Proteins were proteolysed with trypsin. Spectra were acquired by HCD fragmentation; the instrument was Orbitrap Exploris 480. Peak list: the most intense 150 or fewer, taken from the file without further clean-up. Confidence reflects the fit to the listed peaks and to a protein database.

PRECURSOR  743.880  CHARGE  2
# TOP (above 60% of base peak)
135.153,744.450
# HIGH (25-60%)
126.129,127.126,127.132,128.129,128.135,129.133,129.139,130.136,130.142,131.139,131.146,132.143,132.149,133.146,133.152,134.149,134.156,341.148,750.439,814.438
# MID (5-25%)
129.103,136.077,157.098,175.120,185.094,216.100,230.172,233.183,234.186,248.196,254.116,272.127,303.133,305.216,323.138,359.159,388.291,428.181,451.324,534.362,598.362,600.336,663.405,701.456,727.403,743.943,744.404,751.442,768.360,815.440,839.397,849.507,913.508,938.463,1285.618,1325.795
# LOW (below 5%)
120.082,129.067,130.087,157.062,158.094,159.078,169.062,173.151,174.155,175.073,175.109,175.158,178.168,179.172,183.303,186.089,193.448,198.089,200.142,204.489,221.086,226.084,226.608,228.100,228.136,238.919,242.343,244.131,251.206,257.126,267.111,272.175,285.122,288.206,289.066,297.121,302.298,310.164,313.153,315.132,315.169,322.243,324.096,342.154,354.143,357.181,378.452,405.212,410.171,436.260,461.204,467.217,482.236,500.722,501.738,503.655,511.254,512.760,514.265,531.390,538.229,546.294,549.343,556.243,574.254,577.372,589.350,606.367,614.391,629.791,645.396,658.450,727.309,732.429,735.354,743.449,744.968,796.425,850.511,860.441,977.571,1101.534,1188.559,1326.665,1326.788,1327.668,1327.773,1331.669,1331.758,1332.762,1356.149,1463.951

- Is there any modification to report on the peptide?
  Yes, the peptide has acetylation on the N-terminus, oxidation on M10 and a TMTpro tag on K11.

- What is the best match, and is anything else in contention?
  {"(+42.01)-AASSSQVSEM(+15.99)K(+304.21)": "99%"}

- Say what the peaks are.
  reporter ion 126.129, reporter ion 127.126, reporter ion 127.132, reporter ion 128.129, reporter ion 128.135, reporter ion 129.133, reporter ion 129.139, reporter ion 130.136, reporter ion 130.142, reporter ion 131.139, reporter ion 131.146, reporter ion 132.143, reporter ion 132.149, reporter ion 133.146, reporter ion 133.152, reporter ion 134.149, reporter ion 134.156, reporter ion 135.153, a2 157.098, b2 185.094, a3 244.131, b3-H2O 254.116, b3 272.127, int SSQ-H2O 285.122, int SSQ 303.133, intact tag 305.216, int SQV 315.169, b4-H2O 341.148, b4-H2O M+1 342.154, b4 359.159, b5-H2O 428.181, y1 451.324, y2-CH4SO 534.362, b6-H2O 556.243, b6 574.254, y2 598.362, y3-CH4SO 663.405, y3 727.403, y4-CH4SO 750.439, y4-CH4SO M+1 751.442, y4-H2O 796.425, y4 814.438, y4 M+1 815.440, y5-CH4SO 849.507, y5-CH4SO M+1 850.511, y5 913.508, y6-CH4SO 977.571

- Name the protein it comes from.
  Proline-rich transmembrane protein 2 (Prrt2, E9PUL5), residues 2 to 12.

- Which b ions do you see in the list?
  b2, b3, b4 and b6.